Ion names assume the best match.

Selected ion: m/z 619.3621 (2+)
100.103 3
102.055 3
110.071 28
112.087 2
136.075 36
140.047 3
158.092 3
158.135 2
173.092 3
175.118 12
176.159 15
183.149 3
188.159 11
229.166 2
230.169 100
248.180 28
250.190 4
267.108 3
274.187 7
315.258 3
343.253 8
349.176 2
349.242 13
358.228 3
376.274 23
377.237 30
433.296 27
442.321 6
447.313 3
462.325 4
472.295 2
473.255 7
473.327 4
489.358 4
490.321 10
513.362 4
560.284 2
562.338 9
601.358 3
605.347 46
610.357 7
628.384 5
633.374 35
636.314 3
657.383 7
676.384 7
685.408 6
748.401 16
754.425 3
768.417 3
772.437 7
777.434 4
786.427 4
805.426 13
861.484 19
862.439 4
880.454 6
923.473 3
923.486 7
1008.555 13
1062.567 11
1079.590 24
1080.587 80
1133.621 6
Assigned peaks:
y_1 +K(+229.16)	376.27
y_2 +G	433.30
y_3 +E	562.34
y_4 +A	633.37
y_5 +D	748.40
y_6 +L	861.48
b_1 +(+229.16)-F	377.24
b_2 +L	490.32
b_3 +D	605.35
b_4 +A	676.38
b_5 +E	805.43
b_6 +G	862.44
a_1	349.24
a_2	462.33
a_5	777.43
parent-H2O(2+)	610.36
immonium E	102.06
intact tag	230.17
Proposed peptides: {"(+229.16)-FLDAEGK(+229.16)": "99%"}
Modifications: a TMT 6/10/11-plex tag on the N-terminus and a TMT 6/10/11-plex tag on K7; Chemical formula: C51[13C]8H94N10[15N]2O16; Calculated mass: 1236.7120 Da; Explained intensity: 48%; Bonds covered: 6 of 6; Source protein: Uncharacterized protein (NEMVEDRAFT_v1g235065, A7S7U0); Precursor neutral mass: 1236.710 Da; Residues whose order the peaks leave open: none

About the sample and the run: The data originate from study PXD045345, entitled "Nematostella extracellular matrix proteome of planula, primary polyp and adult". The analysed material came from Nematostella vectensis. The sample: material: decellularized mesoglea (extracellular matrix). Proteolysis: trypsin. Spectrometer: Q Exactive.